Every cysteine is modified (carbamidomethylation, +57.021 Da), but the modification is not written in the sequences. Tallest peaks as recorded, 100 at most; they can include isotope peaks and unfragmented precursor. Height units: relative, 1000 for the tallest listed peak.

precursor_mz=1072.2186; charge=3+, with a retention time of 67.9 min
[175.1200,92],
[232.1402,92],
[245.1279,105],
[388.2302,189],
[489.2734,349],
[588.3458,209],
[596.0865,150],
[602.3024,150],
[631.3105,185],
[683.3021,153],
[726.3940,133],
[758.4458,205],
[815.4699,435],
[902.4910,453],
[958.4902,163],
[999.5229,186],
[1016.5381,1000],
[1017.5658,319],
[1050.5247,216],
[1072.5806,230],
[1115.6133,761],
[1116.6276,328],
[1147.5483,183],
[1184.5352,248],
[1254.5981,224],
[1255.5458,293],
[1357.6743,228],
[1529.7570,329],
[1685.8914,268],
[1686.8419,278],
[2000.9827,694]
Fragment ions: 175.1200 y1 +R, 232.1402 y2 +G, 388.2302 y4 +GV, 489.2734 y5 +T, 588.3458 y6 +V, 758.4458 y8 +GI, 815.4699 y9 +G, 902.4910 y10 +S, 1016.5381 y11 +N, 1115.6133 y12 +V, 631.3105 b6, 2000.9827 b19, 1050.5247 b20++ +V, 999.5229 y11-NH3, 726.3940 b7-H2O, 245.1279 int PF
Call: GSPFLELSALAGHELYGEEVVNSGGIVTGVGR (prob. 0.90)
Mods: none | Theoretical neutral mass: 3213.6306 Da | Mass error: +1.0 ppm | Bonds covered: 12 of 31 | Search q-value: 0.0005 | Species: Drosophila melanogaster | Precursor neutral mass: 3213.634 Da | Residues whose order the peaks leave open: G1-E6, L7-E19, G25-I26, G29-V30

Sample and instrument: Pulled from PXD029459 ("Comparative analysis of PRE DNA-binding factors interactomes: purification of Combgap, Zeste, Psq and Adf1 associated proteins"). The sample was sourced from Drosophila melanogaster. Affinity purification coupled to mass spectrometry was used to identify proteins associated with four Polycomb Response Element DNA-binding factors (Combgap, Psq, Zeste and Adf1) in Drosophila. Nuclear extracts from S2 cells were immunoprecipitated with polyclonal antibodies against each factor or with non-immune rabbit IgG as a control, each in triplicate. The sample: strain: S2 cells; material: nuclear extract; extract: immunoprecipitation eluate. The proteins underwent trypsin digestion. The measurements were made on Orbitrap Fusion Lumos.